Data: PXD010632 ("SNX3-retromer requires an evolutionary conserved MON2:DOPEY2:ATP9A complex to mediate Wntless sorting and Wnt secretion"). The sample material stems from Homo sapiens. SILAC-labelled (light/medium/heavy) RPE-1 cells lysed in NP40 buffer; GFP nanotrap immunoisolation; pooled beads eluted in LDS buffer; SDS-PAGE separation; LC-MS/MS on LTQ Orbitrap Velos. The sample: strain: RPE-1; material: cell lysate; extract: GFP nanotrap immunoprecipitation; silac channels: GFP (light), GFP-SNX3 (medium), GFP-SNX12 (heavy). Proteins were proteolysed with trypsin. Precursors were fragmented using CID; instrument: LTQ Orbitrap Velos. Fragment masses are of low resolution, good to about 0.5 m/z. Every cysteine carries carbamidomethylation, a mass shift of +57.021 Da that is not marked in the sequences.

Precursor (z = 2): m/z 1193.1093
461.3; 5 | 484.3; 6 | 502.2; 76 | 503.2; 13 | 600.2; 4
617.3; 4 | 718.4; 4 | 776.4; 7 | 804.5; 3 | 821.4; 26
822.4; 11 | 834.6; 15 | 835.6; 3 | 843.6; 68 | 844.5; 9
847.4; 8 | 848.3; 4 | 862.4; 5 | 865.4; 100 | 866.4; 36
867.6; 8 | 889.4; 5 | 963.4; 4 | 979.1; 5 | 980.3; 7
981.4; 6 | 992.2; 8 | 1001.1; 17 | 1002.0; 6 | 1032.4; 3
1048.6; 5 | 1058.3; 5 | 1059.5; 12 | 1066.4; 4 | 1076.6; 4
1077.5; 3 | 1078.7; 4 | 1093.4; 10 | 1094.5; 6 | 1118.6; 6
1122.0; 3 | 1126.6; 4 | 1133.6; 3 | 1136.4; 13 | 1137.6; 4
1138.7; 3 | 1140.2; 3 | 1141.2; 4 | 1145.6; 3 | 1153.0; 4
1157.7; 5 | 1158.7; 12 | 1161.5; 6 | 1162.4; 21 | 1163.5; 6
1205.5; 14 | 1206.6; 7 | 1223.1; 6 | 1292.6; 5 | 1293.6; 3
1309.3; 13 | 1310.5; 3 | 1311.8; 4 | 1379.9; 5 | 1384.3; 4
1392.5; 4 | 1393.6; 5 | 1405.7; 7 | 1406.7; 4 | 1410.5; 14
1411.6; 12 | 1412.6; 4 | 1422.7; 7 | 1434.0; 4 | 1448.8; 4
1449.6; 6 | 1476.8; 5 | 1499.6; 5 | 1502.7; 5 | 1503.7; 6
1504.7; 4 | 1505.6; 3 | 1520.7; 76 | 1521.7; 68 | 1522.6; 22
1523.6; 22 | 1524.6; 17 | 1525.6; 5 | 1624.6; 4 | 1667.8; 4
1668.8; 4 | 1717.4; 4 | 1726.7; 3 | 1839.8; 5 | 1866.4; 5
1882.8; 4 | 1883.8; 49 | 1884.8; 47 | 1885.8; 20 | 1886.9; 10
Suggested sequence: AALETVDR[Label:13C(6)]LTESLDFTDYASR[Label:13C(6)] [99%]
Chemical formula: C90[13C]12H161N27O38
Calculated monoisotopic mass: 2384.1898 Da
Matched intensity: 66%
Backbone bonds with an ion: 12 of 20
From protein: Serine/threonine-protein kinase mTOR (MTOR, P42345)
Taxon: Homo sapiens
Precursor neutral mass: 2384.204 Da
Order taken from the database: L3-E4, T5-D7, F15-T16, Y18-R21
Fragment annotation: y(4) at 502.2; y(4) iso1 at 503.2; y(5)-NH3 at 600.2; y(5) at 617.3; y(14)(2+) at 843.6; b(8) at 862.4; y(7) at 865.4; y(7) iso1 at 866.4; y(8)-NH3 at 963.4; y(8) at 980.3; y(8) iso1 at 981.4; y(17)(2+) at 1001.1; b(10)-NH3 at 1059.5; b(10) at 1076.6; b(10) iso1 at 1077.5; y(9) at 1093.4; y(9) iso1 at 1094.5; y(19)(2+) at 1122.0; y(10)-H2O at 1162.4; b(11) at 1205.5; b(11) iso1 at 1206.6; b(12) at 1292.6; b(12) iso1 at 1293.6; y(12)-H2O at 1392.5; y(12)-NH3 at 1393.6; b(13) at 1405.7; b(13) iso1 at 1406.7; y(12) at 1410.5; y(12) iso1 at 1411.6; b(14)-H2O at 1502.7; b(14)-NH3 at 1503.7; b(14)-NH3 iso1 at 1504.7; b(14) at 1520.7; b(14) iso1 at 1521.7; y(13) at 1523.6; y(13) iso1 at 1524.6; y(16)-NH3 at 1882.8; b(17) at 1883.8; b(17) iso1 at 1884.8